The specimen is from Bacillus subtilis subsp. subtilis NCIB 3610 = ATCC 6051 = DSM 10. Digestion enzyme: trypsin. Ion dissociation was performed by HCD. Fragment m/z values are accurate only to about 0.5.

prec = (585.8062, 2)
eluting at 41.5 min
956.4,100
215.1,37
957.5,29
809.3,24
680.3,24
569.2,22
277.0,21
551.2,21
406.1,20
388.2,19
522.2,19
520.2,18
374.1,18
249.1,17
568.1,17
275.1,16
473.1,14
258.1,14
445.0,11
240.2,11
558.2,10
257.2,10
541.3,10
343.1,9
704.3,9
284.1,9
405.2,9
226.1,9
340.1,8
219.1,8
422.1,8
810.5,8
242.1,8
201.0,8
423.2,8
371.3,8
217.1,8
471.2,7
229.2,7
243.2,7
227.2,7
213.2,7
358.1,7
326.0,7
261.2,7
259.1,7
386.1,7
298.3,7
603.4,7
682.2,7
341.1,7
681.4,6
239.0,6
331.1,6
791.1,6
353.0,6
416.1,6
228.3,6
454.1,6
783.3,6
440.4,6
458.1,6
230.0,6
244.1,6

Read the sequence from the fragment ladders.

Precursor neutral mass is 1169.598 Da (m/z 585.8062, charge state 2+).

From a start of water plus a proton (19.018), the y ions read from the C-terminal end:
y2 275.1: +256.1 = a gap consistent with K/Q + K/Q
y3 388.2: +113.1 = L/I
y4 551.2: +163.0 = Y
y5 680.3: +129.1 = E
y6 809.3: +129.0 = E
y7 956.4: +147.1 = F
From the final y ion to the full peptide (MH+): 214.2 = a gap (could be D + V, or L/I + T, in either order)

b series from the N-terminal end, starting value H+ (1.007):
b2 215.1: +214.1 = a gap (could be D + V, or L/I + T, in either order)
b? 783.3: +568.2 = an unread stretch
The gap from the last b ion to the whole peptide (MH+, less water) is 369.3, which corresponds to an unread stretch

Sequence with mass gaps: <214.1>FEEYL<256.1>. I and L are not distinguished.

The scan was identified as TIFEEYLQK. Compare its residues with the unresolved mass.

214.1 = TI (calculated 214.132)
256.1 = QK (calculated 256.154)
Peptide mass: 1169.597 Da (calculated).

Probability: 0.99
Assignments:
y7: 956.4
b2: 215.1
y7 isotope: 957.5
y6: 809.3
y5: 680.3
y4: 551.2
y3: 388.2
y2: 275.1
b4-H2O: 473.1
y2-NH3: 258.1
y2-H2O: 257.2
y6++: 405.2
y6 isotope: 810.5
y5 isotope: 681.4
b6: 783.3